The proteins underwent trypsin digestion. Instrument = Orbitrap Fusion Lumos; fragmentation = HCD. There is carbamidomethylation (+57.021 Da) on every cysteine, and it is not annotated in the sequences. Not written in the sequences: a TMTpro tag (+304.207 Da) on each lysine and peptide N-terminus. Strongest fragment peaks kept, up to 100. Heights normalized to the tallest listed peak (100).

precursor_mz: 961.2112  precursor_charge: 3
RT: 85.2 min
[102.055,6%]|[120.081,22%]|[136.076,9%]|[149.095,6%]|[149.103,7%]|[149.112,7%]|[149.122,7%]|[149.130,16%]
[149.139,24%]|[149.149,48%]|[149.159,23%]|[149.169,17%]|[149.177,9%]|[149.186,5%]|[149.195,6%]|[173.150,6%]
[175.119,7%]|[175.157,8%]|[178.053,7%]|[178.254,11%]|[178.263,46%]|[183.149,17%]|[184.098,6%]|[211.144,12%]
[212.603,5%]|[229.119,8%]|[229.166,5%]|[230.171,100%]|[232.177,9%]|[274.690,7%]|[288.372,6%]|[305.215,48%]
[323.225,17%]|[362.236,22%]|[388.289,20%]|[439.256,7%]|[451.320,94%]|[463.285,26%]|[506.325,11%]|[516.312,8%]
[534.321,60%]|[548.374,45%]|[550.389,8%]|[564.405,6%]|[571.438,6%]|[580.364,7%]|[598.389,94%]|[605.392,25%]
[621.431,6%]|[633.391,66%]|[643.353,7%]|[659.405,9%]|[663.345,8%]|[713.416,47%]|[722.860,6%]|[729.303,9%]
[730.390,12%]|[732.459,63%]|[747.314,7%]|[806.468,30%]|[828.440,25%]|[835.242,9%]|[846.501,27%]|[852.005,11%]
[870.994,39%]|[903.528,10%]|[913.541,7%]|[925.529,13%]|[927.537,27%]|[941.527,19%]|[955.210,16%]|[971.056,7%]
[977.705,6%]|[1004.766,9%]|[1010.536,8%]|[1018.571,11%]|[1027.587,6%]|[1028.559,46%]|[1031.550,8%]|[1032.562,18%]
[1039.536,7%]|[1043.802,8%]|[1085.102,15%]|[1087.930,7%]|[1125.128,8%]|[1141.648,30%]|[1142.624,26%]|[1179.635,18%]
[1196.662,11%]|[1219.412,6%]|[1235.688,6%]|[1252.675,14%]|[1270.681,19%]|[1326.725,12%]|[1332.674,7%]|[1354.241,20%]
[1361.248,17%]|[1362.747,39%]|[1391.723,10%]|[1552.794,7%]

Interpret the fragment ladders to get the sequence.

The precursor m/z of 961.2112 at charge 3+ translates to a neutral mass of 2880.612 Da.

y series, read from the C-terminus, beginning at water plus a proton (19.018):
y1 451.320: +432.302 = K(+304.21)
y2 598.389: +147.069 = F
y3 713.416: +115.027 = D
y4 828.440: +115.024 = D
y5 941.527: +113.087 = L/I
y6 1028.559: +87.032 = S
y7 1141.648: +113.089 = L/I
y8 1270.681: +129.033 = E
Spacing between the final y ion and MH+: 1610.94 = an unassigned stretch

b series (read from the N-terminus; start 1.007, a proton):
b1 362.236: +361.229 = G with the terminal +304.21
b2 463.285: +101.049 = T
b3 534.321: +71.036 = A
b4 633.391: +99.070 = V
b5 732.459: +99.068 = V
b6 846.501: +114.042 = N
b7 903.528: +57.027 = G
b8 1032.562: +129.034 = E
b9 1179.635: +147.073 = F

Between the cleavages of b 1179.635 and y 1270.681, by the precursor mass: 432.31 = K(+304.21)

The match is GTAVVNGEFKELSLDDFK (calculated mass 2880.605 Da). Caveat: nothing in these steps tells L from I.

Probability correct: 0.99
Explained peaks: {"102.055": "Imm-E", "120.081": "Imm-F", "229.119": "int. LD", "305.215": "intact tag", "362.236": "b1", "451.320": "y1", "463.285": "b2", "506.325": "a3", "516.312": "b3-H2O", "534.321": "b3", "598.389": "y2", "605.392": "a4", "633.391": "b4", "713.416": "y3", "732.459": "b5", "806.468": "b10²⁺", "828.440": "y4", "846.501": "b6", "852.005": "y9²⁺", "870.994": "b11²⁺", "903.528": "b7", "925.529": "y10²⁺", "927.537": "b12²⁺", "941.527": "y5", "955.210": "prec-H2O³⁺", "971.056": "b13²⁺", "1010.536": "y6-H2O", "1018.571": "y12²⁺", "1027.587": "b14²⁺", "1028.559": "y6", "1032.562": "b8", "1085.102": "b15²⁺", "1125.128": "y14²⁺", "1141.648": "y7", "1142.624": "b16²⁺", "1179.635": "b9", "1252.675": "y8-H2O", "1270.681": "y8"}